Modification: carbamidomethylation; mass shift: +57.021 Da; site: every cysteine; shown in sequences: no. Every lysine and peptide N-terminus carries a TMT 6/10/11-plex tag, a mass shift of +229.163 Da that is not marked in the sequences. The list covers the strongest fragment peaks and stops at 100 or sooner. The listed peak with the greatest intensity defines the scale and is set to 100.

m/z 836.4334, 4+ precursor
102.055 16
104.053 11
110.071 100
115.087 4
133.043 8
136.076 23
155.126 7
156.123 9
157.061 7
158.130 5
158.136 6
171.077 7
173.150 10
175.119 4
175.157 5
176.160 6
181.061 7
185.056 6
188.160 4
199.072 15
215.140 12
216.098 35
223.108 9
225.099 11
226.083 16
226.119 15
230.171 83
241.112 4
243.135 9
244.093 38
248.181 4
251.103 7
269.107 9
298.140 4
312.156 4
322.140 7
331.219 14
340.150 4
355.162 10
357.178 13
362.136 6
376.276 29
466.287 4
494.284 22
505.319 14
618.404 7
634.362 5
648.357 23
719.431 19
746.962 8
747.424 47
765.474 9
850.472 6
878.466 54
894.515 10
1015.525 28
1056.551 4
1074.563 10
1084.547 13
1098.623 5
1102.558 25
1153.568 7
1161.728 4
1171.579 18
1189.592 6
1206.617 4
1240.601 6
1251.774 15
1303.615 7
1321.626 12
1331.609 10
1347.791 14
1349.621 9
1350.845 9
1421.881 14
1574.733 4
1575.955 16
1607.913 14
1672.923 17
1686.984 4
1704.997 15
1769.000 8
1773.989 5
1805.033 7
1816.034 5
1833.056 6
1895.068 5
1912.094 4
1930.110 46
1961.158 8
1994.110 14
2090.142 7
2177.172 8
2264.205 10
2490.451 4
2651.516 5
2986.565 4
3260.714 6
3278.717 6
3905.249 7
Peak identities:
ion	m/z
y1	376.276
y2	505.319
y3	618.404
y4	765.474
y5	894.515
y6	1251.774
y7	1350.845
y8	1421.881
y9++	746.962
y11	1769.000
y13	1994.110
b1	331.219
b2	494.284
b4	648.357
b5	747.424
b6	878.466
b7	1015.525
b8	1102.558
b9	1189.592
b10	1349.621
b12	1574.733
y10-CH4SO	1575.955
y11-CH4SO	1704.997
y12-CH4SO	1833.056
y13-CH4SO	1930.110
y14-CH4SO	2090.142
y15-CH4SO	2177.172
y16-CH4SO	2264.205
b8-H2O	1084.547
b9-H2O	1171.579
b10-H2O	1331.609
a2	466.287
a5	719.431
a6	850.472
a8	1074.563
a10	1321.626
int(LE-CO)	215.140
int(HS)	225.099
int(PQ)	226.119
int(MH-CO)	241.112
int(LE)	243.135
int(MH)	269.107
int(PQE)	355.162
imm. E	102.055
imm. M	104.053
imm. H	110.071
imm. C(cam)	133.043
imm. Y	136.076
whole tag	230.171
Peptide call: TYPGVMHSSCPQEM[Oxidation]AAVKEFLEK
Assignment confidence: 0.99
Close rivals: none
Chemical formula: C139[13C]12H239N32[15N]3O43S3
Calculated mass: 3341.7067 Da
Error: -0.7 ppm
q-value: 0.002

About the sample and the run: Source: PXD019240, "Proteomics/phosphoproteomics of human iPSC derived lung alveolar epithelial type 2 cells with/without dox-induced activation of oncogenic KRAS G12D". Taxonomy: Homo sapiens. Conditions of this sample: strain: iPSC line with NKX2-1 GFP and SFTPC tdTomato reporters; material: iPSC-derived alveolar epithelial type 2 cells; genotype: doxycycline-inducible KRAS G12D in AAVS1; extract: whole proteome; tmt mix: doxycycline vs vehicle. Protease used: trypsin. Data acquired on Q Exactive HF-X. Processing: isotope clusters collapsed and converted to charge 1; other peaks left as measured.